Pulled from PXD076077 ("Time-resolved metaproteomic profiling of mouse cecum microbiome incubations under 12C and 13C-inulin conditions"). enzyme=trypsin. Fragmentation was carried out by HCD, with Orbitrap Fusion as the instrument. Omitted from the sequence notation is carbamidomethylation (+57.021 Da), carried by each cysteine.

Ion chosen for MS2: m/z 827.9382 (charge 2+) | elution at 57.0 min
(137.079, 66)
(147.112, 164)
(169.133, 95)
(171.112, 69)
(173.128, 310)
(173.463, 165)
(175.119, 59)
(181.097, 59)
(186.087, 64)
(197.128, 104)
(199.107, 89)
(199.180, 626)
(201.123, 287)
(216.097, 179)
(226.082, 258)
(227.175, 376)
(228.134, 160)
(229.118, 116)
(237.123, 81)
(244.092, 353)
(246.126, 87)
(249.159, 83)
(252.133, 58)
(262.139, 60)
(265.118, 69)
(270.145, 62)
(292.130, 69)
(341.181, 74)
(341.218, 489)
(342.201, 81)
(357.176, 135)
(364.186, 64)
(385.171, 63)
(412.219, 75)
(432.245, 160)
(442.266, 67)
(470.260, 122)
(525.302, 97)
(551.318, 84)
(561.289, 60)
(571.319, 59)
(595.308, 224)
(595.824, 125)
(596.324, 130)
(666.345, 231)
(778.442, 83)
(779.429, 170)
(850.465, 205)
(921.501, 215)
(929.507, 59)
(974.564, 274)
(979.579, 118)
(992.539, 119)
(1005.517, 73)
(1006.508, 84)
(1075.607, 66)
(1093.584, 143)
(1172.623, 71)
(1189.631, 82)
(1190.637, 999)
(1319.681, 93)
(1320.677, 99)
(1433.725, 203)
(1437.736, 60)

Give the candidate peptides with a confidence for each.
SLYTDTPVVQQYLK (99%)

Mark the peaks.
m/z 147.11: y1
m/z 551.32: y4
m/z 778.44: y6
m/z 974.56: y8
m/z 1075.61: y9
m/z 1190.64: y10
m/z 595.82: y10++
m/z 201.12: b2
m/z 364.19: b3
m/z 1172.62: y10-H2O
m/z 1437.74: y12-NH3
m/z 173.13: a2
m/z 596.32: y10++ isotope

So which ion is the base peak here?
It is y10 at m/z 1190.637: the last 10 residues (DTPVVQQYLK), charge 1+.